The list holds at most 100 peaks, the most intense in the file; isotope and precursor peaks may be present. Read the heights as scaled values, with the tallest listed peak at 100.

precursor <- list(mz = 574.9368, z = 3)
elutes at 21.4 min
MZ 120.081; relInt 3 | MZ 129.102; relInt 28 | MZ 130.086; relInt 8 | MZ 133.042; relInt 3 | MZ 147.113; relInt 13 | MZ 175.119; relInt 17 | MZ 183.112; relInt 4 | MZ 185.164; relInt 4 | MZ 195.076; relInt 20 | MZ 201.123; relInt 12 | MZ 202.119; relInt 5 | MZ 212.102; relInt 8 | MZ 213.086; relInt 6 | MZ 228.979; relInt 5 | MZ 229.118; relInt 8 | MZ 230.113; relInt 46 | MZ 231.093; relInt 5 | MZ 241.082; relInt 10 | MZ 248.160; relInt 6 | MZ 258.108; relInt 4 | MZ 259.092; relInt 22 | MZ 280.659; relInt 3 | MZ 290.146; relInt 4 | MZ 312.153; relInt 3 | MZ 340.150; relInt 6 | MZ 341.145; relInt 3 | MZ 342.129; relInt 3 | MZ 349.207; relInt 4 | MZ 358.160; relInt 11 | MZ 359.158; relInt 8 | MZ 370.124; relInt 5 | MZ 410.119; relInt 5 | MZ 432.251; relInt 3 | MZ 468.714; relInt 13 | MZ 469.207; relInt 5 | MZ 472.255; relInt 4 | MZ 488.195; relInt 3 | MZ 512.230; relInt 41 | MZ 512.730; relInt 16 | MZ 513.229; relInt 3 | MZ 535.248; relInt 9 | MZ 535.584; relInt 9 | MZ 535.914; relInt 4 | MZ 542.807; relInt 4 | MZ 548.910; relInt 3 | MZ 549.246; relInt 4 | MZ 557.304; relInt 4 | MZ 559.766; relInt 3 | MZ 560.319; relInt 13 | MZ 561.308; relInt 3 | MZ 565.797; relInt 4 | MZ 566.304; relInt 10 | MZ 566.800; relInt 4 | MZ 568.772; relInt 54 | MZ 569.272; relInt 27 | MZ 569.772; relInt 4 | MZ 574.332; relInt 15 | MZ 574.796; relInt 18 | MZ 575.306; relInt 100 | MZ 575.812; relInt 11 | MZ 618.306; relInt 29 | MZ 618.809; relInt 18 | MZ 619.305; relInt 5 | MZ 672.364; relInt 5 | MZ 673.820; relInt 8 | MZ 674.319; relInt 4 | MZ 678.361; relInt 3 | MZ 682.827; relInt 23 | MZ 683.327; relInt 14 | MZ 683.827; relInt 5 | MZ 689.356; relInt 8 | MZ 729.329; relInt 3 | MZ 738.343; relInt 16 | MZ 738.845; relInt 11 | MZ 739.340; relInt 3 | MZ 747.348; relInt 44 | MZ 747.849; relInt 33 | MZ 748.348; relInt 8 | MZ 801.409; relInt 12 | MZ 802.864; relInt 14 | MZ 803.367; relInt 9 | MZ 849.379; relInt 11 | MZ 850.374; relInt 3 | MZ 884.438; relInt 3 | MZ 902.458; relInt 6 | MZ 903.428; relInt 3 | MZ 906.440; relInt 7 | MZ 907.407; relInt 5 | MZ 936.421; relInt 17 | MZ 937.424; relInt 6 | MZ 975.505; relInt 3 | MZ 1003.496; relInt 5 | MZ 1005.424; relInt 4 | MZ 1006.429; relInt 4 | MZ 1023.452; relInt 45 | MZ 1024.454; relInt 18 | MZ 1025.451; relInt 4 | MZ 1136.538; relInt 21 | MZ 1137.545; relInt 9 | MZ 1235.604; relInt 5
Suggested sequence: no peptide assigned

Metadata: Protease: trypsin. Instrument: Orbitrap Exploris 480; fragmentation: HCD.